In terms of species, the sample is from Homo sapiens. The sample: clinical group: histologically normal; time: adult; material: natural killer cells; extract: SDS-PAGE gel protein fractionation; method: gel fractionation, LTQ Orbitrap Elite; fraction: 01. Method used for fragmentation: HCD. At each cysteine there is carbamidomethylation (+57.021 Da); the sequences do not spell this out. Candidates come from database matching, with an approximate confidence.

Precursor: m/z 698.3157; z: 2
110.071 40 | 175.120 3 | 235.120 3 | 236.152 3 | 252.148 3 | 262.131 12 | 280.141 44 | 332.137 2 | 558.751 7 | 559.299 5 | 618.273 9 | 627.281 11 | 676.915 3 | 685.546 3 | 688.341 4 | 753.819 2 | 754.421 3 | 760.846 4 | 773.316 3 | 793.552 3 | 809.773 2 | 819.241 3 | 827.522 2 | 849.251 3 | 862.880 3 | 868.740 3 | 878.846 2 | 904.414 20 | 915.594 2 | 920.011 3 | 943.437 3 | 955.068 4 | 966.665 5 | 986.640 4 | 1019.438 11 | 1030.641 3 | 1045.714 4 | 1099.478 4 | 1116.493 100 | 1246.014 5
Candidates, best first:
- AAHPDSEEQQQR, near certain
Elemental formula: C55H86N20O23
Monoisotopic mass: 1394.6175 Da
Error: -0.4 ppm
Intensity explained: 78%
Bonds covered: 7 of 11
Protein match: Talin-1 (TLN1, Q9Y490)
Position in protein: 878-889
Species: Homo sapiens
Measured neutral mass: 1394.617 Da
Order not shown by the fragments: S6-E7
Interpreted peaks: 1116.493 y9, 280.141 b3, 110.071 imm H, 904.414 y7, 262.131 b3-18, 627.281 y10^2, 1019.438 y8, 618.273 y10-18^2, 558.751 y9^2, 559.299 y4, 688.341 y5, 1099.478 y9-17, 235.120 internal HP, 175.120 y1, 252.148 a3